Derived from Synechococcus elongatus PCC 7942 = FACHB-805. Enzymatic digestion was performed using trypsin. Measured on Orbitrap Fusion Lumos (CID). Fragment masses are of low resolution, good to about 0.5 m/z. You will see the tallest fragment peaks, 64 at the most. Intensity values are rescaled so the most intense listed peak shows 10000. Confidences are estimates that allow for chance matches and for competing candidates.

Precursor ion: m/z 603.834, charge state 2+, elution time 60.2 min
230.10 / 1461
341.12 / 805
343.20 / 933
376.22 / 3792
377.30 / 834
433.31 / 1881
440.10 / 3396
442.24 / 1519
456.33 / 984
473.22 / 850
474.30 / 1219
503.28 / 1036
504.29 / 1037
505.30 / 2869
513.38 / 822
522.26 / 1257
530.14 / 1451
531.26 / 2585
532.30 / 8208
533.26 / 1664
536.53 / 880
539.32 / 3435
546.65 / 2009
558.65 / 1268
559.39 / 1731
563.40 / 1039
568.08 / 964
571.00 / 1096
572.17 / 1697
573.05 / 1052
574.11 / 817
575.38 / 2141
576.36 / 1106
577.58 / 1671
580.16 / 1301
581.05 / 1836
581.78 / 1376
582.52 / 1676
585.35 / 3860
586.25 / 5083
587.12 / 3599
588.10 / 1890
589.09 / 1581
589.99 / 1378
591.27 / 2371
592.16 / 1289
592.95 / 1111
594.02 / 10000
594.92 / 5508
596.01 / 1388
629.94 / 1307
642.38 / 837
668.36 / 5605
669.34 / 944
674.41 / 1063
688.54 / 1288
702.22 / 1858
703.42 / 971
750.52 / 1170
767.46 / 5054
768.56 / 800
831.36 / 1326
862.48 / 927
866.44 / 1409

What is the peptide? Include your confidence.
NPEVVYEK[+229.1629]
Match confidence: 0.99

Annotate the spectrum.
y3 668.36
y4 767.46
y1 376.22
b5 539.32
b4 440.10
y2 505.30
y5 866.44
b7 831.36
b5-NH3 522.26
y3 isotope 669.34
y1 isotope 377.30
b3 341.12
y4 isotope 768.56

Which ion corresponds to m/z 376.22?
The identity of the m/z 376.22 peak is y1: the last residue (K), charge 1+.